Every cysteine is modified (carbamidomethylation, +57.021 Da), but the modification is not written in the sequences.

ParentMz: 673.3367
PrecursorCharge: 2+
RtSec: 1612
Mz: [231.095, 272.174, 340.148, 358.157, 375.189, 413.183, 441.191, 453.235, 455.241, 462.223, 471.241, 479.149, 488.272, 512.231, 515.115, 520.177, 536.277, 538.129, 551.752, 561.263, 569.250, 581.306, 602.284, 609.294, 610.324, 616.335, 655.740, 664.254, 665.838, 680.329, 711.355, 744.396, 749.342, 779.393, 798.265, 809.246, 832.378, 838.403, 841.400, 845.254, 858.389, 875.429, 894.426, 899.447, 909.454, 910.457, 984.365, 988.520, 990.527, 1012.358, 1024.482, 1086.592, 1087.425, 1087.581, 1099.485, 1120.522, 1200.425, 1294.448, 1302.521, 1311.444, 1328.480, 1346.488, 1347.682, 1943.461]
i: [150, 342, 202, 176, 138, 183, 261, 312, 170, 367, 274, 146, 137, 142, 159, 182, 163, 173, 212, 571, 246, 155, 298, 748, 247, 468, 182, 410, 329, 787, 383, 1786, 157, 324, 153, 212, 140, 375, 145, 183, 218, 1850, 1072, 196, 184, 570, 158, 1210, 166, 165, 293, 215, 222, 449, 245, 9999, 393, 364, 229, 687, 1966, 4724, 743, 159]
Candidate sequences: {"EEVLMQQIAER": "almost certain, 99%"}
Mass error: -8.8 ppm | Intensity explained: 20% | Cleavages seen: 7 of 10 | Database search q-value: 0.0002 | Measured neutral mass: 1344.659 Da | Stretches of unproven order: A9-R11
Assigned peaks: 231.095 a2, 340.148 b3-H2O, 358.157 b3, 375.189 y3, 453.235 b4-H2O, 471.241 b4, 488.272 y4, 602.284 b5, 616.335 y5, 744.396 y6, 858.389 b7, 875.429 y7, 988.520 y8, 1087.581 y9
Apparently also in the isolation window: NIPEDVAFAESR (2+), giving 462.223 y4, 569.250 b5, 609.294 y5, 680.329 y6, 779.393 y7, 894.426 y8, 1120.522 y10

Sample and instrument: The specimen is from Periconia digitata. Sample conditions: strain: Y3 (CNCM I-4278); material: mycelium. Peptides were generated by digestion with trypsin. MS instrument: timsTOF Pro.